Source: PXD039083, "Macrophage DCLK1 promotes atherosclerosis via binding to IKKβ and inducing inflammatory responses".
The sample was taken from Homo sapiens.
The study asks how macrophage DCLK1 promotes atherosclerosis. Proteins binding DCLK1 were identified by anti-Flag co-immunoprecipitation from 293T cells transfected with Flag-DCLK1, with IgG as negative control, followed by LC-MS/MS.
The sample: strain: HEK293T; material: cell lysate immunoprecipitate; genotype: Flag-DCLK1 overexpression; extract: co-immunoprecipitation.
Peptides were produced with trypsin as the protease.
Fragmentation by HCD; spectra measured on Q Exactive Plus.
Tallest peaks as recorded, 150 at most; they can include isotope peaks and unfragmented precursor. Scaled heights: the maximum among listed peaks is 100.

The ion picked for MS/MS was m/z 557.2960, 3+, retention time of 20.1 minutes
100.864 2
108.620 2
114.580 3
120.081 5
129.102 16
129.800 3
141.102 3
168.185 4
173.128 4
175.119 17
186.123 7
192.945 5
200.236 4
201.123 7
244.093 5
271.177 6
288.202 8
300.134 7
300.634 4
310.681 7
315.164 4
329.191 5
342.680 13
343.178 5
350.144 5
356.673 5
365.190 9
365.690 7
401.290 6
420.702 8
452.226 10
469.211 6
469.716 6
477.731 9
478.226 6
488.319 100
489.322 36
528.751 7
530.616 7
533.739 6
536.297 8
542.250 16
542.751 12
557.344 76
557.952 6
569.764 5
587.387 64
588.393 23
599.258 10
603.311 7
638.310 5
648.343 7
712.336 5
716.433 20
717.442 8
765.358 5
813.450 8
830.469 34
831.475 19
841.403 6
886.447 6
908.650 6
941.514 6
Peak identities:
m/z 173.128: int. SI-CO
m/z 175.119: y1
m/z 186.123: b2
m/z 201.123: int. SI
m/z 244.093: int. NE
m/z 271.177: y2-NH3
m/z 288.202: y2
m/z 300.134: b5^2+
m/z 300.634: b5^2+ isotope
m/z 315.164: b3
m/z 356.673: b6^2+
m/z 401.290: y3
m/z 420.702: b7^2+
m/z 452.226: b4
m/z 469.211: b8-NH3^2+
m/z 469.716: b8-NH3^2+ isotope
m/z 477.731: b8^2+
m/z 488.319: y4
m/z 489.322: y4 isotope
m/z 533.739: b9-NH3^2+
m/z 542.250: b9^2+
m/z 542.751: b9^2+ isotope
m/z 587.387: y5
m/z 588.393: y5 isotope
m/z 599.258: b5
m/z 648.343: b6-CH4SO
m/z 712.336: b6
m/z 716.433: y6
m/z 717.442: y6 isotope
m/z 813.450: y7-NH3
m/z 830.469: y7
m/z 831.475: y7 isotope
m/z 941.514: y8-NH3
Proposed sequence: GKEHM[+15.9949]IQNEVSILR
Confidence: very strong
Monoisotopic mass: 1668.8617 Da; Explained intensity: 67%; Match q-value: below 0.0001; Source protein: Serine/threonine-protein kinase DCLK1 (DCLK1, O15075); Species: Homo sapiens; Order taken from the database: G1-K2